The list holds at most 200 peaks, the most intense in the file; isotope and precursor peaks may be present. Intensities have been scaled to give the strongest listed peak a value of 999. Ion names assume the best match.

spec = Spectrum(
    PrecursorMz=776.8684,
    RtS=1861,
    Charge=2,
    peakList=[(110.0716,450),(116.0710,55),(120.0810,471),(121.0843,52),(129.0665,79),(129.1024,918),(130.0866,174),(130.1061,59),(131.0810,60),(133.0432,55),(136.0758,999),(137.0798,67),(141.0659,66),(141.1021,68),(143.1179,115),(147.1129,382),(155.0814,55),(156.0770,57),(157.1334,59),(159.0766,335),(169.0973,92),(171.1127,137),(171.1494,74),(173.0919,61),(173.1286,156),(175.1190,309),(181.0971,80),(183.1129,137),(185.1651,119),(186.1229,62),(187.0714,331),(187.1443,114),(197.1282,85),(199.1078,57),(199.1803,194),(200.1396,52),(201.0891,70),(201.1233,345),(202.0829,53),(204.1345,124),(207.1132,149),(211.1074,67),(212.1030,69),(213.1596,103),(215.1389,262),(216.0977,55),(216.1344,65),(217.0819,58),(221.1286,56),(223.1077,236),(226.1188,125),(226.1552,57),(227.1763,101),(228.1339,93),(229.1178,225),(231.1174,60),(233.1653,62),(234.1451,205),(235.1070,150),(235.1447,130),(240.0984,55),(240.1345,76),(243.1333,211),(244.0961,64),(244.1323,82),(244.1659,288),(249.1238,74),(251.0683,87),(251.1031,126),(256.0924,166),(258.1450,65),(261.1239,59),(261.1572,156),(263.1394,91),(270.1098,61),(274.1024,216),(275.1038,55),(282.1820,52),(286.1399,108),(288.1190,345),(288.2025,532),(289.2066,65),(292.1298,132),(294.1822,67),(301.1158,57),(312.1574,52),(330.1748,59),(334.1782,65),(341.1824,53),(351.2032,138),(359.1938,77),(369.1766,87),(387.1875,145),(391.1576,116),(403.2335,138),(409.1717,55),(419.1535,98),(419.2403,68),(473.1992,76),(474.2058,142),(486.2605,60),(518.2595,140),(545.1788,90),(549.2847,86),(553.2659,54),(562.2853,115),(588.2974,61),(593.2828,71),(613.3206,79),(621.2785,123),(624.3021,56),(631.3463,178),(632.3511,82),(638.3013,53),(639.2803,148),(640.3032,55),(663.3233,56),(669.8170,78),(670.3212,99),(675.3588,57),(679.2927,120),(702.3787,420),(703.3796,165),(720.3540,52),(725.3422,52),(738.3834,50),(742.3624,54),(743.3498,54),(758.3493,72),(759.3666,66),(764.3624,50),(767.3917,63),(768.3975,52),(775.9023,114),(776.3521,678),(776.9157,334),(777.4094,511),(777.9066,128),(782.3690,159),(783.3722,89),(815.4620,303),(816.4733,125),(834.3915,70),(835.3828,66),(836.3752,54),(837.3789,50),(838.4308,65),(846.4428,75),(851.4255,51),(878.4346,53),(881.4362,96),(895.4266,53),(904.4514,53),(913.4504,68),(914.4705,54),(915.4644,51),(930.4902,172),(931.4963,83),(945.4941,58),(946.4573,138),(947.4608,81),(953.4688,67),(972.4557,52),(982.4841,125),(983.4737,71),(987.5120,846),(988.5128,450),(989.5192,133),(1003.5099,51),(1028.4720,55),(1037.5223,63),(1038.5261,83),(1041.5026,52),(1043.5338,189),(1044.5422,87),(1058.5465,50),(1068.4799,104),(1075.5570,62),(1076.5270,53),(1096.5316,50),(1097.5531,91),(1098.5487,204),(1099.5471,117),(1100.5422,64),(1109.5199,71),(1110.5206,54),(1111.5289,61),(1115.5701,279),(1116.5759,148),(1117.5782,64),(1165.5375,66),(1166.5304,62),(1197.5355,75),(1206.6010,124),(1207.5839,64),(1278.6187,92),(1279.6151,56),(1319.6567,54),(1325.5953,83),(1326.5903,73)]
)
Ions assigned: 136.0758 is immonium Y, 987.5120 is y9, 288.2025 is y2, 988.5128 is y9 iso1, 702.3787 is y6, 159.0766 is a2, 187.0714 is b2, 175.1190 is y1, 815.4620 is y7, 1115.5701 is y10, 274.1024 is b3, 1098.5487 is y10-NH3, 631.3463 is y5, 930.4902 is y8, 256.0924 is b3-H2O, 703.3796 is y6 iso1, 1116.5759 is y10 iso1, 518.2595 is y4, 403.2335 is y3, 989.5192 is y9 iso2, 1099.5471 is y10-NH3 iso1, 286.1399 is GDI internal, 419.1535 is b4-H2O, 1097.5531 is y10-H2O, 549.2847 is y10-H2O 2+, 931.4963 is y8 iso1, 632.3511 is y5 iso1, 137.0798 is immonium Y iso1, 289.2066 is y2 iso1, 1100.5422 is y10-NH3 iso2, 1117.5782 is y10 iso2, 301.1158 is QGD internal, 275.1038 is b3 iso1
Proposed peptides:
- GESYQGDIALDDLR at M+1 - 0.90
Modifications: none | Elemental formula: C65H102N18O26 | Bond coverage: 12 of 13 | Observed mass: 1551.722 Da (M+1 peak) | Order taken from the database: G1-E2

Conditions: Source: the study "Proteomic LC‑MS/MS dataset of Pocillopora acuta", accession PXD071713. The sample originates from Pocillopora acuta. Experimental condition: material: whole larvae (pool of 10); time: planula larva. Enzymatic digestion was performed using trypsin. Note that the data were acquired on Q Exactive HF with HCD fragmentation.